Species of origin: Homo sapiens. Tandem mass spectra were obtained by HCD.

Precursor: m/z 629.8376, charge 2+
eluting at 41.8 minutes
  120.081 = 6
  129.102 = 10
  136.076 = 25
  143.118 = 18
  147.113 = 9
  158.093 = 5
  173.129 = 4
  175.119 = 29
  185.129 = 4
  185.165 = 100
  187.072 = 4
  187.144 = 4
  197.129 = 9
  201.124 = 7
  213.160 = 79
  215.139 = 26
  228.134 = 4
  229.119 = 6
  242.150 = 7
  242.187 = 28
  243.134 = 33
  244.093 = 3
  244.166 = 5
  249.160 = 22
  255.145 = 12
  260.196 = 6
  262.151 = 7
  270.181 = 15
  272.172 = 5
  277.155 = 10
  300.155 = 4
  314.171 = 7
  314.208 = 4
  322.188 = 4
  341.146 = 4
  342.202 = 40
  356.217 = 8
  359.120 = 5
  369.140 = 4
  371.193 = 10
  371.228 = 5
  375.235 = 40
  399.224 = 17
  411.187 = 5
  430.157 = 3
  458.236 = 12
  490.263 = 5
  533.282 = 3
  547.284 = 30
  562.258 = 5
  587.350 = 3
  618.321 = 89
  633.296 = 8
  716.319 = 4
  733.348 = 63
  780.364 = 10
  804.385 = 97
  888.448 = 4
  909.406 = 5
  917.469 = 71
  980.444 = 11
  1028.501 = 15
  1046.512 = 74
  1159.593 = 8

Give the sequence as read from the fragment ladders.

The precursor appears at m/z 629.8376 with charge 2+; its neutral mass is 1257.661 Da.

Start at 19.018 (water plus a proton) and follow the y series from the C-terminus:
y1 175.119: +156.101 = R
y2 262.151: +87.032 = S
y3 375.235: +113.084 = L/I
y4 490.263: +115.028 = D
y5 547.284: +57.021 = G
y6 618.321: +71.037 = A
y7 733.348: +115.027 = D
y8 804.385: +71.037 = A
y9 917.469: +113.084 = L/I
y10 1046.512: +129.043 = E
y11 1159.593: +113.081 = L/I
Remainder from the last y ion to MH+: 99.07 = V

Here is the b series, read from the N-terminus and starting from a proton (1.007):
b2 213.160: +212.153 = tentatively L/I + V, order unknown
b3 342.202: +129.042 = E

The matched peptide reads VLELADAGDLSR and has a calculated mass of 1257.656 Da. Note that the steps do not separate L from I.

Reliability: 99%
Fragment annotation: 175.119 [y1 +R], 262.151 [y2 +S], 375.235 [y3 +L], 490.263 [y4 +D], 547.284 [y5 +G], 618.321 [y6 +A], 733.348 [y7 +D], 804.385 [y8 +A], 917.469 [y9 +L], 1046.512 [y10 +E], 1159.593 [y11 +L], 213.160 [b2 +VL], 342.202 [b3 +E], 158.093 [y1-NH3], 716.319 [y7-NH3], 1028.501 [y10-H2O], 185.165 [a2], 314.208 [a3], 173.129 [internal-LS-CO], 185.129 [internal-LA], 187.072 [internal-AD], 201.124 [internal-LS], 215.139 [internal-LE-CO], 229.119 [internal-DL], 243.134 [internal-LE], 244.093 [internal-DAG], 300.155 [internal-LAD], 314.171 [internal-ELA], 356.217 [internal-LEL], 359.120 [internal-DAGD], 371.193 [internal-LADA]